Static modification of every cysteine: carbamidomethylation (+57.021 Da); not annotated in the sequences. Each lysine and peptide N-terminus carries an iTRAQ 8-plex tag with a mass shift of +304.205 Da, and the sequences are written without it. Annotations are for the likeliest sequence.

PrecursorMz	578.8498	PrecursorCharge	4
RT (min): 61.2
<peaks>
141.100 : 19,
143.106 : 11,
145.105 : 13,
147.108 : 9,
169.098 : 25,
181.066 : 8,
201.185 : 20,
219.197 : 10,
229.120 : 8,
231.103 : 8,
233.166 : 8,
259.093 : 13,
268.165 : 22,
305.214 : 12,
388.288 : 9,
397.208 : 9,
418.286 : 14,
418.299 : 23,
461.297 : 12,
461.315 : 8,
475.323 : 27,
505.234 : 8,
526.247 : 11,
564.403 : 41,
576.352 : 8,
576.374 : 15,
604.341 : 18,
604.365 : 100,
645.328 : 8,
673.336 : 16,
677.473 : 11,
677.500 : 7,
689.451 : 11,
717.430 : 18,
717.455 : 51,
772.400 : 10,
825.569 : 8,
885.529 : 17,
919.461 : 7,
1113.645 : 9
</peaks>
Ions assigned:
ion	m/z
b3	604.365
b4	717.455
y2	564.403
b2	475.323
int(PA)	169.098
b1	418.299
int(PAV)	268.165
b6	885.529
a3	576.374
int(EE)	259.093
whole tag	305.214
a4	689.451
y3	677.473
int(GEIP)	397.208
b8	1113.645
int(VEEF)	505.234
int(VE)	229.120
Likeliest peptide: IGEIPAVEEFVFLKL
Estimated confidence: 0.99
Monoisotopic mass: 2311.3653 Da
Cleavages seen: 8 of 14

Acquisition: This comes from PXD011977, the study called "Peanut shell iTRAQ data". Species sampled: Arachis hypogaea. Sample conditions: run type: fraction series; material: shell; extract: high-pH reversed-phase peptide fraction; itraq channels: mixed treatment conditions. Cleavage enzyme: trypsin. MS/MS acquired on TripleTOF 5600.